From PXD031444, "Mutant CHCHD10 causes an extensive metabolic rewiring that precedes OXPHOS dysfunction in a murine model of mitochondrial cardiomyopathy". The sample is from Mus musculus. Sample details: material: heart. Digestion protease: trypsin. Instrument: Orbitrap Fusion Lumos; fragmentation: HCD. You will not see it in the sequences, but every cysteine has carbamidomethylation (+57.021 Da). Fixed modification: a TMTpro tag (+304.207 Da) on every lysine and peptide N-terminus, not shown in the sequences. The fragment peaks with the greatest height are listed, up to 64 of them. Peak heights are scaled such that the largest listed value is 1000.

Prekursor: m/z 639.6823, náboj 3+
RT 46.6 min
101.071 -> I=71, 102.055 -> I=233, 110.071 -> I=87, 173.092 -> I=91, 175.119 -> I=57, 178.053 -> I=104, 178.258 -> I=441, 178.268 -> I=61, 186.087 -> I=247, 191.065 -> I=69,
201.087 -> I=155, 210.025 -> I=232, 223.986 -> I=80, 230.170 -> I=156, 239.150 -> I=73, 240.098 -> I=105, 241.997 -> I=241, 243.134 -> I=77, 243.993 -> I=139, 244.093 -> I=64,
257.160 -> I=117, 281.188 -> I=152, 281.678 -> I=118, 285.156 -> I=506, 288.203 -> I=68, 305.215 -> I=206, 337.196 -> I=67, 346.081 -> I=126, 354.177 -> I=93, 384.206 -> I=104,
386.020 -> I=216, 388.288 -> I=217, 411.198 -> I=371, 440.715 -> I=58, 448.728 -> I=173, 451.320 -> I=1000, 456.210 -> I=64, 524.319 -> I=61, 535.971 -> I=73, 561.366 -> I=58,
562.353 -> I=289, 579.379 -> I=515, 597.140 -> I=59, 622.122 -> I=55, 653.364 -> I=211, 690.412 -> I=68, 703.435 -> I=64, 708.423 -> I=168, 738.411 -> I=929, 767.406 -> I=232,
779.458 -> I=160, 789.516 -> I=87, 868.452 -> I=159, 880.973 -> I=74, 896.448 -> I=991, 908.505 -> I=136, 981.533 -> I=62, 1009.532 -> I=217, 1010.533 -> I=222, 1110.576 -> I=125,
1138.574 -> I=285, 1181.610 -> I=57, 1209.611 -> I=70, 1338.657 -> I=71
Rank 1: no confident match
Observed mass: 1916.025 Da